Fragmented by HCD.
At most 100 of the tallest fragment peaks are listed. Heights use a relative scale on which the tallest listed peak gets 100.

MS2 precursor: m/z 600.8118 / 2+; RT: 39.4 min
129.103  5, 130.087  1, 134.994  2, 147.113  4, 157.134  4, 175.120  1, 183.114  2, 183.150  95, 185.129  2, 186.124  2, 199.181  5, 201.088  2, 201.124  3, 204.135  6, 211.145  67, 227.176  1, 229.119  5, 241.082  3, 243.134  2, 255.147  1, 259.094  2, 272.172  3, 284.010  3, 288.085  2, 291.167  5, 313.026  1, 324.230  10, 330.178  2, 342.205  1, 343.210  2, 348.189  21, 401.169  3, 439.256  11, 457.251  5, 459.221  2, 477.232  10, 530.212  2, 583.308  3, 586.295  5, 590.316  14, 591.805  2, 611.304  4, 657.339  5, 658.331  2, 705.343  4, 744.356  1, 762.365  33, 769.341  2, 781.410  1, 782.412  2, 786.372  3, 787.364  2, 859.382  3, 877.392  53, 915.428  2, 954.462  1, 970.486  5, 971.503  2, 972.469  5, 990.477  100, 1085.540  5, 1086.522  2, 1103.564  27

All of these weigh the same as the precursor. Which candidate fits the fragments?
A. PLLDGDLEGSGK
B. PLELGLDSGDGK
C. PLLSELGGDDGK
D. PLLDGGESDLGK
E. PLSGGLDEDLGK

The peptide is PLLDGDLEGSGK (A). Looking at matched b and y ions, we get 15 for A, 5 for B, 7 for C, 10 for D and 5 for E.

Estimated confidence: 0.99
Ions assigned: {"y1-H2O": 129.10, "y1-NH3": 130.09, "y1": 147.11, "a2": 183.15, "y2-H2O": 186.12, "int LL-CO": 199.18, "int LD-CO": 201.12, "y2": 204.14, "b2": 211.15, "int LL": 227.18, "int LD": 229.12, "int LE": 243.13, "int DGD": 288.09, "y3": 291.17, "b3": 324.23, "y4-H2O": 330.18, "int LLD": 342.21, "y4": 348.19, "int LDGD": 401.17, "b4": 439.26, "y5-H2O": 459.22, "y5": 477.23, "a6": 583.31, "y6": 590.32, "precursor-H2O^2+": 591.81, "b6": 611.30, "y7": 705.34, "y8-H2O": 744.36, "y8": 762.37, "y9-H2O": 859.38, "y9": 877.39, "y10-H2O": 972.47, "y10": 990.48, "y11": 1103.56}